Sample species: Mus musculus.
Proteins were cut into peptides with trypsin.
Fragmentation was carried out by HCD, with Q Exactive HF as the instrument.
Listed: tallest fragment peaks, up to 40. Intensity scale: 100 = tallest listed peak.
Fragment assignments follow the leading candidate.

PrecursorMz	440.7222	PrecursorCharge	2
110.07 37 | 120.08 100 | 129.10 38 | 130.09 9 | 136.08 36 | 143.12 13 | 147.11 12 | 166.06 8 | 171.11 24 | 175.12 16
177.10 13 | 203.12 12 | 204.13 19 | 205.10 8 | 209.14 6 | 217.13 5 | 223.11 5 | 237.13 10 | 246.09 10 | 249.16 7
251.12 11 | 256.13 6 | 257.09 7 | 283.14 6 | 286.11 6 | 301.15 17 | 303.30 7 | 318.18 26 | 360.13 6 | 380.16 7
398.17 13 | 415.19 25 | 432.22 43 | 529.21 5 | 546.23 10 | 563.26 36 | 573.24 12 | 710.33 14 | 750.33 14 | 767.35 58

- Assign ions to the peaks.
  120.08 = imm. F | 767.35 = y7 | 432.22 = y4 | 129.10 = y1-H2O | 563.26 = b5 | 415.19 = y4-NH3 | 171.11 = b2 | 204.13 = y2 | 301.15 = y3-NH3 | 750.33 = y7-NH3 | 710.33 = y6 | 143.12 = a2 | 177.10 = internal GF-CO | 147.11 = y1 | 246.09 = internal MN | 546.23 = b5-NH3 | 130.09 = y1-NH3 | 205.10 = internal GF | 360.13 = internal MNN | 286.11 = internal NNG

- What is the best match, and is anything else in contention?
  {"IGFMNNGK": "99%"}

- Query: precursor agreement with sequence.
  The error is +2.9 ppm relative to the theoretical m/z of 440.7209.